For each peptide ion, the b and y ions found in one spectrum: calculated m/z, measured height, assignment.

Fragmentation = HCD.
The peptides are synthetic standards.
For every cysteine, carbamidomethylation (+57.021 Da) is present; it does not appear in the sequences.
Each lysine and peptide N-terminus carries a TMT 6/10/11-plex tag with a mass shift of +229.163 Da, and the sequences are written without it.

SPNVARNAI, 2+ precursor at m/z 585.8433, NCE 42
132.10 | 900 (y1)
203.14 | 900 (y2)
317.20 | 8998 (b1)
414.26 | 600 (b2)
427.76 | 4199 (b6²⁺)
473.28 | 1000 (y4)
484.78 | 1999 (b7²⁺)
520.30 | 1200 (b8²⁺)
528.30 | 9999 (b3)
544.32 | 1100 (y5)
627.37 | 7797 (b4)
643.39 | 1200 (y6)
698.40 | 3701 (b5)
757.43 | 1100 (y7)
854.48 | 8598 (y8)

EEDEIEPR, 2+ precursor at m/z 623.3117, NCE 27
175.12 | 400 (y1)
272.17 | 9999 (y2)
359.21 | 300 (b1)
488.26 | 300 (b2)
514.30 | 900 (y4)
603.28 | 2300 (b3)
643.34 | 1899 (y5)
732.32 | 1000 (b4)
758.37 | 200 (y6)
845.41 | 500 (b5)
887.41 | 100 (y7)
974.45 | 4199 (b6)
1071.50 | 100 (b7)

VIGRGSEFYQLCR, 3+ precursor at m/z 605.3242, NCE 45
175.12 | 9999 (y1)
328.23 | 1212 (b4²⁺)
329.24 | 8183 (b1)
335.15 | 2727 (y2)
356.74 | 757 (b5²⁺)
400.25 | 606 (b6²⁺)
442.32 | 3940 (b2)
448.23 | 2727 (y3)
464.77 | 9242 (b7²⁺)
499.34 | 2424 (b3)
538.31 | 5454 (b8²⁺)
576.29 | 3484 (y4)
619.84 | 2424 (b9²⁺)
683.87 | 1666 (b10²⁺)
686.82 | 454 (y11²⁺)
739.36 | 4394 (y5)
820.43 | 303 (b12²⁺)
886.42 | 3484 (y6)
928.54 | 1212 (b7)
1015.47 | 1061 (y7)
1075.61 | 909 (b8)
1102.50 | 909 (y8)
1159.52 | 2878 (y9)
1238.67 | 606 (b9)
1366.73 | 152 (b10)

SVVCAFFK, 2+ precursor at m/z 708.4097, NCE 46
317.20 | 9999 (b1)
376.28 | 2900 (y1)
416.27 | 6601 (b2)
515.34 | 3401 (b3)
523.34 | 1899 (y2)
670.41 | 1100 (y3)
675.37 | 3501 (b4)
741.45 | 700 (y4)
746.41 | 1500 (b5)
893.48 | 400 (b6)
901.48 | 500 (y5)
1000.55 | 200 (y6)

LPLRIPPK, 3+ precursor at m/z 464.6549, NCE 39
237.17 | 600 (y2²⁺)
285.69 | 3100 (y3²⁺)
343.25 | 6201 (b1)
355.25 | 9999 (b4²⁺)
376.28 | 4599 (y1)
411.79 | 800 (b5²⁺)
420.29 | 200 (y5²⁺)
440.31 | 400 (b2)
460.32 | 300 (b6²⁺)
473.33 | 6298 (y2)
508.84 | 200 (b7²⁺)
525.36 | 3701 (y7²⁺)
553.39 | 1700 (b3)
570.38 | 5898 (y3)
683.47 | 1000 (y4)
709.49 | 200 (b4)

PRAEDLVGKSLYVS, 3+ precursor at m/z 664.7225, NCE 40
106.05 | 400 (y1)
205.12 | 700 (y2)
242.17 | 300 (b2²⁺)
342.21 | 1000 (b4²⁺)
399.72 | 9999 (b5²⁺)
456.26 | 1999 (b6²⁺)
491.79 | 700 (y7²⁺)
505.80 | 1000 (b7²⁺)
534.31 | 400 (b8²⁺)
655.38 | 400 (y10²⁺)
683.40 | 700 (b4)
712.93 | 1800 (b9²⁺)
756.45 | 3601 (b10²⁺)
798.43 | 2400 (b5)
812.99 | 1800 (b11²⁺)
894.52 | 1200 (b12²⁺)
911.51 | 900 (b6)
982.58 | 600 (y7)
1067.60 | 300 (b8)

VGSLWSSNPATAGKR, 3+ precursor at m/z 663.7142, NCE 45
175.12 | 4899 (y1)
295.20 | 200 (y3²⁺)
329.24 | 3401 (b1)
330.72 | 400 (y4²⁺)
381.25 | 300 (y5²⁺)
386.26 | 3100 (b2)
416.76 | 100 (y6²⁺)
465.29 | 2400 (y7²⁺)
473.29 | 9999 (b3)
522.31 | 400 (y8²⁺)
532.38 | 200 (y2)
565.83 | 300 (y9²⁺)
586.38 | 9599 (b4)
589.40 | 800 (y3)
609.34 | 500 (y10²⁺)
660.44 | 1200 (y4)
761.48 | 1899 (y5)
772.46 | 4299 (b5)
802.44 | 300 (y13²⁺)
830.95 | 200 (y14²⁺)
832.52 | 1200 (y6)
859.49 | 1700 (b6)
908.01 | 200 (b14²⁺)
929.57 | 4899 (y7)
946.52 | 1100 (b7)
1043.62 | 1100 (y8)
1060.56 | 1899 (b8)
1130.65 | 1400 (y9)
1217.68 | 2099 (y10)
1228.65 | 300 (b10)
1403.76 | 800 (y11)
1603.88 | 300 (y13)
1660.90 | 400 (y14)

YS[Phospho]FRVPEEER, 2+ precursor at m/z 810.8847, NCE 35
175.12 | 7997 (y1)
304.16 | 9999 (y2)
393.23 | 2500 (b1)
433.20 | 2500 (y3)
531.27 | 500 (y8²⁺)
659.30 | 2600 (y5)
758.37 | 2300 (y6)
1061.54 | 500 (y8)

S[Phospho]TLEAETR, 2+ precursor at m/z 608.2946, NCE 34
175.12 | 2900 (y1)
276.17 | 9999 (y2)
397.17 | 1300 (b1)
405.21 | 300 (y3)
476.25 | 2400 (y4)
498.22 | 100 (b2)
605.29 | 900 (y5)
611.30 | 600 (b3)
718.37 | 600 (y6)
740.34 | 1300 (b4)
811.38 | 800 (b5)
819.42 | 1600 (y7)
940.42 | 1500 (b6)